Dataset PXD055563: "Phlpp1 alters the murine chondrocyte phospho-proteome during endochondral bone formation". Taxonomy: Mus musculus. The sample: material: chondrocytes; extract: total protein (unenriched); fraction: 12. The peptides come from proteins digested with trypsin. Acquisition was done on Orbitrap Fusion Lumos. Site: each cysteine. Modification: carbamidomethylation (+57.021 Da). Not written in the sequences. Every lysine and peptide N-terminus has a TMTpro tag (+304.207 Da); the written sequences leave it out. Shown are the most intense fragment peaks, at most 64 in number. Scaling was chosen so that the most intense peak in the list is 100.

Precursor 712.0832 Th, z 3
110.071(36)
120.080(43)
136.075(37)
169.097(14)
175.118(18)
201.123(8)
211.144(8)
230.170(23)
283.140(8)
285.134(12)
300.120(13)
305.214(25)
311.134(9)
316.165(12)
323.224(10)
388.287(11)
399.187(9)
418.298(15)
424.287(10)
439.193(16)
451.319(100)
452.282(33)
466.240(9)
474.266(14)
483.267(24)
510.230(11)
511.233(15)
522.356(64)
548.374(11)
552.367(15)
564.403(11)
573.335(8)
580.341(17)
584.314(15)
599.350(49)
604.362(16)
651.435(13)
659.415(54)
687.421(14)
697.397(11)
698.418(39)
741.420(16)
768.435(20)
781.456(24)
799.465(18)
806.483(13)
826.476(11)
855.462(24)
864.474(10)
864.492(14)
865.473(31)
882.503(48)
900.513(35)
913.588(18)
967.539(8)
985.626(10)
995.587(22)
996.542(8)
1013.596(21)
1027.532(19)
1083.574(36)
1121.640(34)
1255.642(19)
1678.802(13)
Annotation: 110.071: immonium H; 120.080: immonium F; 169.097: internal PA; 201.123: internal VT; 211.144: internal LP; 285.134: internal FH; 305.214: whole tag; 316.165: internal PAF; 424.287: a1; 451.319: y1; 452.282: b1; 522.356: y2; 599.350: b2; 659.415: y3; 698.418: b3; 781.456: b4-18; 799.465: b4; 806.483: y4; 882.503: b5-18; 900.513: b5; 995.587: b6-18; 1013.596: b6; 1121.640: y7
Best hit: FFVTTLPAFFHAK
Certainty: secure, 99%
Close rivals: none found
Mods: only the fixed ones | Chemical formula: C94[13C]14H158N18[15N]4O22 | Error: +0.3 ppm | Bonds covered: 10 of 12 | Taxon: Mus musculus | Measured neutral mass: 2133.228 Da
Likely interfering peptide: FQIGDYLDIAITPPNR, charge 3, m/z 713.06; its peaks: 175.118: y1; 483.267: y4; 580.341: b2; 584.314: y5; 697.397: y6; 768.435: y7; 865.473: b5; 996.542: y9